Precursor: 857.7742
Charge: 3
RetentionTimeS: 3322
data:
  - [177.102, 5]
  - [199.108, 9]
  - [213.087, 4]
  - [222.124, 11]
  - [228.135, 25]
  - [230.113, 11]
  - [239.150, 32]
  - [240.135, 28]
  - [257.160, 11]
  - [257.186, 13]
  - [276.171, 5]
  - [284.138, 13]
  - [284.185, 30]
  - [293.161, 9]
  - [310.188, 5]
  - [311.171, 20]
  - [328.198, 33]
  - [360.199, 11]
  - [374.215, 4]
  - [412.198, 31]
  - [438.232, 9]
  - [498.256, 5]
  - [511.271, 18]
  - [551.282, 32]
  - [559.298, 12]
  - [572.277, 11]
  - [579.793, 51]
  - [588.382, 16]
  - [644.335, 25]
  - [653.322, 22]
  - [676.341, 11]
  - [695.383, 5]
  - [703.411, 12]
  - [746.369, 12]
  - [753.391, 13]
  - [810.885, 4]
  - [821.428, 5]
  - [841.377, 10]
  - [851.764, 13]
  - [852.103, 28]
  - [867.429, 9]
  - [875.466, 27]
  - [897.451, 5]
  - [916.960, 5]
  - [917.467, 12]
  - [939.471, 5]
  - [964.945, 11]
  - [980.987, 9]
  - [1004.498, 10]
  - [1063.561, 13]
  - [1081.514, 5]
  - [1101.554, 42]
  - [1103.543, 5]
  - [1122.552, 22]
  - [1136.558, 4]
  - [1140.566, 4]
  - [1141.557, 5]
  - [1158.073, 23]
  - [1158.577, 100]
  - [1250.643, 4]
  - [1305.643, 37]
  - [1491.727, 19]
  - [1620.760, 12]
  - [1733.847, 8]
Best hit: QKAPWQVLEWFGPEGDDKSVVR
Assignment confidence: 99%
PTMs: none
Molecular formula: C118H175N31O34
Monoisotopic mass: 2570.2918 Da
Error: +3.5 ppm
Intensity explained: 75%
Cleavages seen: 14 of 21
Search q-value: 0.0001
Interpreted peaks:
228.135,int QV
239.150,b2-H2O
240.135,b2-NH3
257.160,b2
284.138,int PW
310.188,b3-H2O
311.171,b3-NH3
328.198,b3
412.198,int PWQ
438.232,y8²⁺
551.282,y10²⁺
579.793,y11²⁺
588.382,y5
653.322,y12²⁺
703.411,y6
746.369,y13²⁺
753.391,int PWQVLE
810.885,y14²⁺
821.428,b7-NH3
851.764,p-H2O³⁺
852.103,p-NH3³⁺
867.429,y15²⁺
875.466,y8
916.960,y16²⁺
980.987,y17²⁺
1004.498,y9
1063.561,b9-NH3
1101.554,y10
1122.552,y19²⁺
1140.566,y11-H2O
1141.557,y11-NH3
1158.073,y20²⁺
1158.577,y11
1305.643,y12
1491.727,y13
1620.760,y14
1733.847,y15

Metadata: In terms of species, the sample is from Myxococcus xanthus DK 1622. Conditions of this sample: strain: DK1622 derivative. The protease here was trypsin. Which instrument? Q Exactive.